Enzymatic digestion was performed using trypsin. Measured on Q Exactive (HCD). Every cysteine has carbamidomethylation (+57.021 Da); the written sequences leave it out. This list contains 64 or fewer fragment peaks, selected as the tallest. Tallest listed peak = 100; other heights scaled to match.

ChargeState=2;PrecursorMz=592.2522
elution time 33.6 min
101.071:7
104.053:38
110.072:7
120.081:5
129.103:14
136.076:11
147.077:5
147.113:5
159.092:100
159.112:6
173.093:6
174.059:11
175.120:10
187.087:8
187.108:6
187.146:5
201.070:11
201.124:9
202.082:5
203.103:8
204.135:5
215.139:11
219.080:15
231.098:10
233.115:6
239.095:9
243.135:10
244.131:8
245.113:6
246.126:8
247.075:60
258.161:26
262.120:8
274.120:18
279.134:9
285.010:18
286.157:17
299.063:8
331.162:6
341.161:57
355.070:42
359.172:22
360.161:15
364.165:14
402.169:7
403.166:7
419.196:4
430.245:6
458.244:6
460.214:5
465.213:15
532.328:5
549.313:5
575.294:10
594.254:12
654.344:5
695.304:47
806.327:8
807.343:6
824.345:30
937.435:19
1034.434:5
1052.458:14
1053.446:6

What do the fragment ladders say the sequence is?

Neutral mass 1182.490 Da (precursor m/z 592.2522, 2+).

Here is the y series, read from the C-terminus and starting from water plus a proton (19.018):
y1 147.113: +128.095 = K
y2 204.135: +57.022 = G
y3 364.165: +160.030 = C(+57.02)
y4 465.213: +101.048 = T
y5 594.254: +129.041 = E
y6 695.304: +101.050 = T
y7 824.345: +129.041 = E
y8 937.435: +113.090 = L/I
y9 1052.458: +115.023 = D
MH+ - last y ion: 131.04 = M

Starting from a proton (1.007), the b series reads from the N-terminus:
b2 247.075: +246.068 = a gap (could be D + M, in either order)
b3 360.161: +113.086 = L/I

We match the spectrum to MDIETETCGK, calculated mass 1182.490 Da. The ladders do not distinguish L from I.

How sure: 0.99
What each peak is: imm(M) (104.053), y1-H2O (129.103), y1 (147.113), y2-NH3 (187.108), y2 (204.135), a2 (219.080), b2 (247.075), b3 (360.161), y3 (364.165), y8-H2O(2+) (460.214), y4 (465.213), y5 (594.254), y6 (695.304), y7 (824.345), y8 (937.435), y9 (1052.458)